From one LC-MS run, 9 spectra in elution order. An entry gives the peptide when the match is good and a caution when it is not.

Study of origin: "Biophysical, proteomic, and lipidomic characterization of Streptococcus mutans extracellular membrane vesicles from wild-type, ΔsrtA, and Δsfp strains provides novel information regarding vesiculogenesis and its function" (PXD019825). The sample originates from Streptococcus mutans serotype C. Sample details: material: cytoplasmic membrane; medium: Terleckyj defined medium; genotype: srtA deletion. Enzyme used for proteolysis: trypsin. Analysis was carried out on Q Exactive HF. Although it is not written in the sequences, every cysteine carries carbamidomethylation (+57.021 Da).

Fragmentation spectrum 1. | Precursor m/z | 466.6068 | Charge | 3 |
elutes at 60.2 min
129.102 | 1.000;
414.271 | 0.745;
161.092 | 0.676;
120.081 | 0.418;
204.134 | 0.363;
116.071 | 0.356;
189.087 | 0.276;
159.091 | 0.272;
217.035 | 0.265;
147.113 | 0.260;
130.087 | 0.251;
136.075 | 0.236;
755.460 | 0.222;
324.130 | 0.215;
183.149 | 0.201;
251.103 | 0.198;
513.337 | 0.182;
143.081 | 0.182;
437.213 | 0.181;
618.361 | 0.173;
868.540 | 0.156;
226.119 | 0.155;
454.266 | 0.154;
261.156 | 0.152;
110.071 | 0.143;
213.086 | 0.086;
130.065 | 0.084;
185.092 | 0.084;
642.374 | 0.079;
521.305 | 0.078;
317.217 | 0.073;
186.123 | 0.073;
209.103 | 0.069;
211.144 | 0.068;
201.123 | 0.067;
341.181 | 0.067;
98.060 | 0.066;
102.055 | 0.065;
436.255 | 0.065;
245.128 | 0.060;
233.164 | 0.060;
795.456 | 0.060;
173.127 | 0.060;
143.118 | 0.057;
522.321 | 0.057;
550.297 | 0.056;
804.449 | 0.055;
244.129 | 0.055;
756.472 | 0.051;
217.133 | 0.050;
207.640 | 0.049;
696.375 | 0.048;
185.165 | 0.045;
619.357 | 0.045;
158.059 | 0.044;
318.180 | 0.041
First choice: none found

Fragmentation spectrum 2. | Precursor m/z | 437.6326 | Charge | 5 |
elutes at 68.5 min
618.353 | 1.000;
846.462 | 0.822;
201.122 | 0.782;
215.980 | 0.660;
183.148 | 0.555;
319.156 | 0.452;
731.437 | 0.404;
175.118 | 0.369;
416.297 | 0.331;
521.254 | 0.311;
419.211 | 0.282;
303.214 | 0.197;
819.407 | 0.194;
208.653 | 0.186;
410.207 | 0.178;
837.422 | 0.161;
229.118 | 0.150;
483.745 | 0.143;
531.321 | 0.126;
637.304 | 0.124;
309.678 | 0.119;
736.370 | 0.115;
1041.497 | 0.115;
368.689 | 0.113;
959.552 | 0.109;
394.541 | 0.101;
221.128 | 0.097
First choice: TILEHYFYLSDLAVTDKR
Probability correct: 45%
Annotated peaks:
| m/z | ion |
|---|---|
| 175.118 | y1 |
| 303.214 | y2 |
| 618.353 | y5 |
| 309.678 | y5^2 |

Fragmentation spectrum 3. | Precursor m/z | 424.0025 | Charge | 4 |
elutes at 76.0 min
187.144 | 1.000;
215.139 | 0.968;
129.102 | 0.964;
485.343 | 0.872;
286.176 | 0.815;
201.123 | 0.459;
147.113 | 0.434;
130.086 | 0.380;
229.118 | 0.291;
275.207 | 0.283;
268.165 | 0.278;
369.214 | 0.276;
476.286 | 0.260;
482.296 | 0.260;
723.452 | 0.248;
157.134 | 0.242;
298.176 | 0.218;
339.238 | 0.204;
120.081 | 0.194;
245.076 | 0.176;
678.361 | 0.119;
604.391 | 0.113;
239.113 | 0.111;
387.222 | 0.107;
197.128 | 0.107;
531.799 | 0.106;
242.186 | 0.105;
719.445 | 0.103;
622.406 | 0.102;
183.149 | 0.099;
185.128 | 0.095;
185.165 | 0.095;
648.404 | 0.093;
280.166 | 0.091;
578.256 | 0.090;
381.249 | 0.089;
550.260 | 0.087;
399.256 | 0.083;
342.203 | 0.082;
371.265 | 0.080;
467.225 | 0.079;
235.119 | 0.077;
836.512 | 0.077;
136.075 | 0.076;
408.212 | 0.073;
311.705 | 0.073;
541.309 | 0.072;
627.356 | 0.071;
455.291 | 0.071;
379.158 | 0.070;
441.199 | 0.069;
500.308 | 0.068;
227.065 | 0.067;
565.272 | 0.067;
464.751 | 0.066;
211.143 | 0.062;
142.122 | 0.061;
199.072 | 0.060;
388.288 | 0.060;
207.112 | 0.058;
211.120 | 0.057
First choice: TLAITLEDLTHPLKK
Probability correct: 99%
Annotated peaks:
| m/z | ion |
|---|---|
| 147.113 | y1 |
| 275.207 | y2 |
| 388.288 | y3 |
| 485.343 | y4 |
| 622.406 | y5 |
| 311.705 | y5^2 |
| 723.452 | y6 |
| 476.286 | y8^2 |
| 215.139 | b2 |
| 286.176 | b3 |
| 399.256 | b4 |
| 500.308 | b5 |
| 129.102 | y1-18 |
| 130.086 | y1-17 |
| 371.265 | y3-17 |
| 531.799 | y9-18^2 |
| 197.128 | b2-18 |
| 268.165 | b3-18 |
| 381.249 | b4-18 |
| 482.296 | b5-18 |
| 187.144 | a2 |
| 157.134 | internal LA-28 |
| 183.149 | internal PL-28 |
| 185.128 | internal LA |
| 201.123 | internal DL-28 |
| 211.120 | internal TH-28 |
| 211.143 | internal PL |
| 227.065 | internal ED-18 |
| 229.118 | internal DL |
| 235.119 | internal HP |
| 239.113 | internal TH |
| 242.186 | internal LK |
| 245.076 | internal ED |
| 339.238 | internal PLK |
| 467.225 | internal DLTH |

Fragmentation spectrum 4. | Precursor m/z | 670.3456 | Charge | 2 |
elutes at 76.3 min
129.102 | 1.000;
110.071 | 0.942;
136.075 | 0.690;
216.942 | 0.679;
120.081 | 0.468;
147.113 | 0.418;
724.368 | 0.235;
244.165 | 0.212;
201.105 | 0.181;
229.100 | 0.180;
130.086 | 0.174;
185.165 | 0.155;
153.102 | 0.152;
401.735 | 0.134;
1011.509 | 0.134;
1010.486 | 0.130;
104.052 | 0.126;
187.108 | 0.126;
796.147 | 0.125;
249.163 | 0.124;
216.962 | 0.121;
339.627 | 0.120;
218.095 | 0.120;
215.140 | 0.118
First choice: no reliable match

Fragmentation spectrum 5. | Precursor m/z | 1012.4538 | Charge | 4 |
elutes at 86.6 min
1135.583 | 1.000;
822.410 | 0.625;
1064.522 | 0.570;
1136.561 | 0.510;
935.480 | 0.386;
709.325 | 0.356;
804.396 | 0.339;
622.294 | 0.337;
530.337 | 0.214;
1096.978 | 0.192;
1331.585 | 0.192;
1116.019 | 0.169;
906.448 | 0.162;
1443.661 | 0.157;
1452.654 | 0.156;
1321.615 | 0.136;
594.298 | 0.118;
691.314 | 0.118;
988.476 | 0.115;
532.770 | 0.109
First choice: no confident match

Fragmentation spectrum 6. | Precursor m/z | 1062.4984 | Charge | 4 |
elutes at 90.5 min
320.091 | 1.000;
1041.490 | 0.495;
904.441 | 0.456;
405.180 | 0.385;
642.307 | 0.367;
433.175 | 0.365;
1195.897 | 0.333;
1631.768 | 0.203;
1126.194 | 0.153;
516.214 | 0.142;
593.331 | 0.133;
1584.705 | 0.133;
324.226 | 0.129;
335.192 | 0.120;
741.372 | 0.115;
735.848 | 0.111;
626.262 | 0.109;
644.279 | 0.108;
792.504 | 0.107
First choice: none found
Some peaks fit a peptide that may have been co-isolated: DM[Oxidation]GLTQPILGPDGFNDEKYVEGAGAANTNNVHYVSGYSTK, 4+, precursor 1062.25. Ions: b3 320.091, y3 335.192, b4 433.175, y6 642.307, y8 904.441

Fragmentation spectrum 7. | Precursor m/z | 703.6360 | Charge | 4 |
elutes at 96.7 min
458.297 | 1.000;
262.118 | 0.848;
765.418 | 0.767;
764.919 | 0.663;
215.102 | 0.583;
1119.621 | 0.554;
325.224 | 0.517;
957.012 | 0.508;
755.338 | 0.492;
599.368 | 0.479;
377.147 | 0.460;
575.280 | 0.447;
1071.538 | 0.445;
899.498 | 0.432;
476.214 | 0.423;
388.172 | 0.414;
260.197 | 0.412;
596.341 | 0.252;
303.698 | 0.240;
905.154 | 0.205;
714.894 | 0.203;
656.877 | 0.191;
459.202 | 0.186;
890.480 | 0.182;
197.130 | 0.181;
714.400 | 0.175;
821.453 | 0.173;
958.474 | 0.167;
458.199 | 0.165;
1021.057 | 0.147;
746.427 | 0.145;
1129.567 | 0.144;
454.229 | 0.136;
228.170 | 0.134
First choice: not identified

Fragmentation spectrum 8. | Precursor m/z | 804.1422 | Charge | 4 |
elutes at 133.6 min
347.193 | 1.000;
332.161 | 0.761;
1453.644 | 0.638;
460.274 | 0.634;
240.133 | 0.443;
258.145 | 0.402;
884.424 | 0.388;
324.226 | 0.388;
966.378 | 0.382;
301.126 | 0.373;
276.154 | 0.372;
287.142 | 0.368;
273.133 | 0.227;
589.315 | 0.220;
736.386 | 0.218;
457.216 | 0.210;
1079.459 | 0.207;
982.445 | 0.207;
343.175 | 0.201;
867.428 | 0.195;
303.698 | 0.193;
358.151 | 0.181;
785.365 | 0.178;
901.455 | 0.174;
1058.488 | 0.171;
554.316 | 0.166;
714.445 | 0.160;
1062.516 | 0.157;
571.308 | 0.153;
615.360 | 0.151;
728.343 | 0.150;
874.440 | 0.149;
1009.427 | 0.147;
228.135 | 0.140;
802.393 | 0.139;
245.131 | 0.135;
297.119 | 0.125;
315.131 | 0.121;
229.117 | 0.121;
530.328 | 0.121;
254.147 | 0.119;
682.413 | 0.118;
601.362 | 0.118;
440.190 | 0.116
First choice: none found

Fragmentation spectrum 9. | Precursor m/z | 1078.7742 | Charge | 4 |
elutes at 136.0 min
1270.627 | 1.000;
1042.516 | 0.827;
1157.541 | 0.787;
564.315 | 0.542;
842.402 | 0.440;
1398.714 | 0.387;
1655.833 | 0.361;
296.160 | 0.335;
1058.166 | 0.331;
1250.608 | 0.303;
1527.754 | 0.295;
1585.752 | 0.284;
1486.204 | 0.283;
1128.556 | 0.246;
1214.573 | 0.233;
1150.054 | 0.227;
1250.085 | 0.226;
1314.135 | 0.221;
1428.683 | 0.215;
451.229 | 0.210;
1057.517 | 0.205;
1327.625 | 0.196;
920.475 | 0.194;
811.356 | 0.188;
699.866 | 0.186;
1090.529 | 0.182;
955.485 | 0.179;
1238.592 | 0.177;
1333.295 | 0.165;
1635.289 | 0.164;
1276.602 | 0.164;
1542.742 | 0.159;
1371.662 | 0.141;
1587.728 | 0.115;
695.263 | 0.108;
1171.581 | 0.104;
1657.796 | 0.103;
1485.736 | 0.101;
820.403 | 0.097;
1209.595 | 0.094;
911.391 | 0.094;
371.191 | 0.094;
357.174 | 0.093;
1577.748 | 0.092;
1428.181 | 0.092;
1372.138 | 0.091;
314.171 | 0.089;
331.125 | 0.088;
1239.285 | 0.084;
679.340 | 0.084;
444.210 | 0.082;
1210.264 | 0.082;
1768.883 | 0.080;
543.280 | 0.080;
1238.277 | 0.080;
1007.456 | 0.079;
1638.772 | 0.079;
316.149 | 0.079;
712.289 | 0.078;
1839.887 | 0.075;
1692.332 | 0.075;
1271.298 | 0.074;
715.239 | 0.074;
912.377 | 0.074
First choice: none found